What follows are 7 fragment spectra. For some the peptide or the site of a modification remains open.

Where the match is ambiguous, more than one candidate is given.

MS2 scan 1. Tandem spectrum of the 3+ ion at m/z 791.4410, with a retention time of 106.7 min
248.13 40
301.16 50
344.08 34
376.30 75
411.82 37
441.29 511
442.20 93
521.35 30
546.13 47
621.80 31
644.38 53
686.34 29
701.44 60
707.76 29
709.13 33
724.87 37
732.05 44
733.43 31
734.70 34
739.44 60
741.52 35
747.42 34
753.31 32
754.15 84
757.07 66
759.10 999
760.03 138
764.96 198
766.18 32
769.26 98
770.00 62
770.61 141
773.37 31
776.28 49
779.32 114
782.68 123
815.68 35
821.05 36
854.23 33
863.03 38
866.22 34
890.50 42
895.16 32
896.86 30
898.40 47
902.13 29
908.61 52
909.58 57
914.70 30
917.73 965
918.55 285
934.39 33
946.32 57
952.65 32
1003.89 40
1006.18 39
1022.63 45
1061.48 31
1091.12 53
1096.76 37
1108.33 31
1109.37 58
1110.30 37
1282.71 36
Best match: no reliable match

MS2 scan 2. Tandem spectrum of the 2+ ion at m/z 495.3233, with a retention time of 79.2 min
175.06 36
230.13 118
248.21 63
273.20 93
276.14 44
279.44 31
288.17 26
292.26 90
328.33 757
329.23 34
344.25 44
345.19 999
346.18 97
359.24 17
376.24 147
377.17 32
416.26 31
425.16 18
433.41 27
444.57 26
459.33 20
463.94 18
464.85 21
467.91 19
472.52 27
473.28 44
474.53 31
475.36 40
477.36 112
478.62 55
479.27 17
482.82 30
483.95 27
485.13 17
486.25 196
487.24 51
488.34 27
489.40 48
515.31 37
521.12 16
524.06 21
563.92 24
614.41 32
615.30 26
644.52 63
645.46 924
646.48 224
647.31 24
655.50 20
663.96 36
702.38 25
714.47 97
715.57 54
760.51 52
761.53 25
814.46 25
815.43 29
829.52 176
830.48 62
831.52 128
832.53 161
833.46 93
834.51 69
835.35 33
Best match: unknown

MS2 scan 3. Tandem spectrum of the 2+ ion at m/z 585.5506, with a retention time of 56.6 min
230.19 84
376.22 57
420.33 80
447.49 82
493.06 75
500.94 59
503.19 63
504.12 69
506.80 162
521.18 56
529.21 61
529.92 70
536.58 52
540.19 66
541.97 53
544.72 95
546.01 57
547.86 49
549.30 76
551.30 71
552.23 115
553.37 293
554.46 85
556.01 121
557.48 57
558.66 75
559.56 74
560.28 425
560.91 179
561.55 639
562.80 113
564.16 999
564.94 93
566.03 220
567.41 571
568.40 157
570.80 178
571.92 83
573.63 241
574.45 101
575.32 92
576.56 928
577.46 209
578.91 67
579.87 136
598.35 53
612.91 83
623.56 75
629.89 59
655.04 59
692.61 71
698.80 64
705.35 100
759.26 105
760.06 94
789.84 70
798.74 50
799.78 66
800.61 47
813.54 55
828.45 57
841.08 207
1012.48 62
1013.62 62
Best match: not identified

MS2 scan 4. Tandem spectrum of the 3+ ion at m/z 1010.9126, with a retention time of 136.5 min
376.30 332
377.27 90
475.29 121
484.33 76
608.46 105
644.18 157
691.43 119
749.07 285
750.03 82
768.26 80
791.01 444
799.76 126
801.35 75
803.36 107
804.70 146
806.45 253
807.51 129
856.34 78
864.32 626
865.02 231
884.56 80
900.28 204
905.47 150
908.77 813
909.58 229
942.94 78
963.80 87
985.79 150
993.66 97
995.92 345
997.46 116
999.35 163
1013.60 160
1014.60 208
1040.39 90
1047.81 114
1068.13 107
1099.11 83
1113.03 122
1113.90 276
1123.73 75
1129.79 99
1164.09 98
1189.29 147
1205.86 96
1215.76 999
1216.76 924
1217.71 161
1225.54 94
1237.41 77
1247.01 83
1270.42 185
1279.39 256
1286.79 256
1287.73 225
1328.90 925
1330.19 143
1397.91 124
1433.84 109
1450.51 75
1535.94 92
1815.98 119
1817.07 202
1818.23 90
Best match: no peptide assigned

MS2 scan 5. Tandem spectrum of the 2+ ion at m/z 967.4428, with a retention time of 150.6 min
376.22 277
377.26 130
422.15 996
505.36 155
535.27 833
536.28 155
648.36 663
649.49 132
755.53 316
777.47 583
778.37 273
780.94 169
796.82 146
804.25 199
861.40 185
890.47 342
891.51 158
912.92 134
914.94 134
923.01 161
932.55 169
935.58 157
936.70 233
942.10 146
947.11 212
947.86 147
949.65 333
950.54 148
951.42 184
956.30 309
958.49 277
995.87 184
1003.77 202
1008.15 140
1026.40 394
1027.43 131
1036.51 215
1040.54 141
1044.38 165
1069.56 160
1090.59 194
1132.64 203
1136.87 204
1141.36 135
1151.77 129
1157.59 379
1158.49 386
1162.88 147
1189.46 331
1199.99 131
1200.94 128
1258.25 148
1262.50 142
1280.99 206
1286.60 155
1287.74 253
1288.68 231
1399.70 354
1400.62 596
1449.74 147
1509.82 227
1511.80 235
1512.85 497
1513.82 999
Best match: none found

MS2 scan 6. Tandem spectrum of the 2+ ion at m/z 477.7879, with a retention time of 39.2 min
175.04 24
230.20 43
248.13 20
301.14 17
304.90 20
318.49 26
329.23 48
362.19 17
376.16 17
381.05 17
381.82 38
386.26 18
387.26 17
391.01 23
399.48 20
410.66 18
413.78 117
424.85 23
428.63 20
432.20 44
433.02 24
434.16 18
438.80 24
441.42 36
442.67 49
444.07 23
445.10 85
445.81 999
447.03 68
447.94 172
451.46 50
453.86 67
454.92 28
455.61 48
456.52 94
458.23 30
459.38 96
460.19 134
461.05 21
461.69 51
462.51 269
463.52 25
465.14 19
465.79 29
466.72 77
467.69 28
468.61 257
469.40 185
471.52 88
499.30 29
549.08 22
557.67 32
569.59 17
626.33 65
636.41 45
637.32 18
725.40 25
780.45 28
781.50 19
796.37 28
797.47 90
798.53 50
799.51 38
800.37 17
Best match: [+229.1629]-VGIHSGR, 0.65
Fragment annotation: 468.61 parent-H2O++; 456.52 y4; 471.52 a3; 626.33 y6; 329.23 b1; 636.41 b4; 499.30 b3; 780.45 b6; 175.04 y1; 637.32 b4 M+1

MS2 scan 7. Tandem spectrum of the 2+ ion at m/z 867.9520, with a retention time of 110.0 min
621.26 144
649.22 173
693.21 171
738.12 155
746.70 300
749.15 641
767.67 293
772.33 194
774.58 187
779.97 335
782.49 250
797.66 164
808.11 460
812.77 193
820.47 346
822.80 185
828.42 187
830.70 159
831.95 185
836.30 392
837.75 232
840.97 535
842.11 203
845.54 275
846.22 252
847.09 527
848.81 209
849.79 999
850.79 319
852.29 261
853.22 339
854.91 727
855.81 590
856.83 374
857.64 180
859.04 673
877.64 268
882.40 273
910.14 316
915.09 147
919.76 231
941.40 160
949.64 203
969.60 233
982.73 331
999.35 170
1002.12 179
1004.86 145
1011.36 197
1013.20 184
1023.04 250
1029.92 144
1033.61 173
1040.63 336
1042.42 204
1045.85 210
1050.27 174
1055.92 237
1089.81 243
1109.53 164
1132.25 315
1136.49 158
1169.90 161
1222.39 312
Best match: no peptide assigned

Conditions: Origin (species): Homo sapiens. Proteolysis: trypsin. The fragmentation method was CID, and the measurements were made on Orbitrap Fusion. Fragment m/z values are accurate only to about 0.5.